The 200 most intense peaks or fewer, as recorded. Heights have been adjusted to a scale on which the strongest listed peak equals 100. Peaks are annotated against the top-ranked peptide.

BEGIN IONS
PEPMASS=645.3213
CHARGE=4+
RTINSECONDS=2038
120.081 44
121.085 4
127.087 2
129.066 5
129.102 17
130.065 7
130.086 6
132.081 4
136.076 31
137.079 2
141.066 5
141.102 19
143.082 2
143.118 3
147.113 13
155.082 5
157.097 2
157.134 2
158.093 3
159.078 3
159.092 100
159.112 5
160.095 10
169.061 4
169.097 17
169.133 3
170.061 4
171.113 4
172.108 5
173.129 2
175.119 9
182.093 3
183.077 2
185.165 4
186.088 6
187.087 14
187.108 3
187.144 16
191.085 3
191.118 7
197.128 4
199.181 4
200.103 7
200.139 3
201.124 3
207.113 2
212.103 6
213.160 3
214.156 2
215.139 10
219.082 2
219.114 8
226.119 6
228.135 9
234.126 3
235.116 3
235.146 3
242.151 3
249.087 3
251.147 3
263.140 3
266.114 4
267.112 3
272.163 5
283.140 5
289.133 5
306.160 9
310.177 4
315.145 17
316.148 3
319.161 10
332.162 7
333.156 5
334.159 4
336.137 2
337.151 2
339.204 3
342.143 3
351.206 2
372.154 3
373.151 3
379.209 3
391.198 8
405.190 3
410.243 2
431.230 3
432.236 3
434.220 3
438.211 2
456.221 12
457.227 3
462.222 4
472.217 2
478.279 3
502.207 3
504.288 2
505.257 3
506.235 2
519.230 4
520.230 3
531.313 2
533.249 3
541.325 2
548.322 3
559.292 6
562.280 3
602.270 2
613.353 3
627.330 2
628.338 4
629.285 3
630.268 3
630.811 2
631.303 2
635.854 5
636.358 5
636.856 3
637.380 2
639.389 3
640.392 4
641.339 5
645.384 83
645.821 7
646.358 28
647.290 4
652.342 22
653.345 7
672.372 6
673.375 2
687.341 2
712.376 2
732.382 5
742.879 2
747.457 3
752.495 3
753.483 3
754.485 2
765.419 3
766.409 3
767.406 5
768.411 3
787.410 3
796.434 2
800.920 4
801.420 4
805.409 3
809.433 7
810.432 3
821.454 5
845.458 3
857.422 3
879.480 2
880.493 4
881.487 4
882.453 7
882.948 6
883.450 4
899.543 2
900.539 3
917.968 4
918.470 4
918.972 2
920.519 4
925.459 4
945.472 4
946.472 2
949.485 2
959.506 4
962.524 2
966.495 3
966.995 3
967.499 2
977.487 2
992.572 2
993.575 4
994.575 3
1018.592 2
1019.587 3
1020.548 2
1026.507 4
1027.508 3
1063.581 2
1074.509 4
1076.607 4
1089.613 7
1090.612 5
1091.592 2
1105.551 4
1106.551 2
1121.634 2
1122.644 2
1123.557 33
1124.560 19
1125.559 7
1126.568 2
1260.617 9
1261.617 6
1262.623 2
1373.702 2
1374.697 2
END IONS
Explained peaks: 147.113 (y1); 319.161 (y3); 456.221 (y4); 652.342 (y6); 765.419 (y7); 925.459 (y8); 1026.507 (y9); 1123.557 (y10); 562.280 (y10(2+)); 1260.617 (y11); 630.811 (y11(2+)); 1373.702 (y12); 800.920 (y14(2+)); 882.453 (y15(2+)); 917.968 (y16(2+)); 966.495 (y17(2+)); 129.066 (b2); 315.145 (b3); 533.249 (b5); 647.290 (b6); 129.102 (y1-H2O); 130.086 (y1-NH3); 438.211 (y4-H2O); 1105.551 (y10-H2O); 629.285 (b6-H2O); 630.268 (b6-NH3); 505.257 (a5); 141.102 (PA-CO internal); 158.093 (AN-CO internal); 169.097 (PA internal); 169.133 (PV-CO internal); 186.088 (AN internal); 191.118 (FA-CO internal); 197.128 (PV internal); 200.139 (VQ-CO internal); 212.103 (NP internal); 214.156 (QI-CO internal); 219.114 (FA internal); 228.135 (VQ internal); 235.146 (YV-CO internal); 242.151 (QI internal); 263.140 (YV internal); 283.140 (ANP internal); 332.162 (PAY internal); 333.156 (FAN internal); 379.209 (QIH internal); 391.198 (YVQ internal); 405.190 (AWF internal); 431.230 (PAYV internal); 478.279 (VQIH internal); 506.235 (PVHGD internal); 559.292 (PAYVQ internal); 672.372 (PAYVQI internal); 120.081 (F immonium); 136.076 (Y immonium); 159.092 (W immonium); 121.085 (F immonium+i); 137.079 (Y immonium+i); 160.095 (W immonium+i); 316.148 (b3+i); 457.227 (y4+i); 653.345 (y6+i); 673.375 (PAYVQI internal+i); 801.420 (y14(2+)+i); 882.948 (y15(2+)+i); 883.450 (y15(2+)+2i); 918.470 (y16(2+)+i); 918.972 (y16(2+)+2i); 966.995 (y17(2+)+i); 967.499 (y17(2+)+2i); 1027.508 (y9+i); 1106.551 (y10-H2O+i); 1124.560 (y10+i); 1125.559 (y10+2i); 1126.568 (y10+3i); 1261.617 (y11+i); 1262.623 (y11+2i); 1374.697 (y12+i)
Match: GAWFANPAYVQIHPTC[Carbamidomethyl]IPVHGDK
Posterior probability: 99%
Mods: carbamidomethylation on C16 | Elemental formula: C119H172N32O31S | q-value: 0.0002 | Measured neutral mass: 2577.256 Da | Order taken from the database: G1-A2, F4-A5, V10-Q11, P18-V19, G21-D22

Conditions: Cleavage enzyme: trypsin. For these measurements the instrument was Q Exactive HF and fragmentation was done by HCD.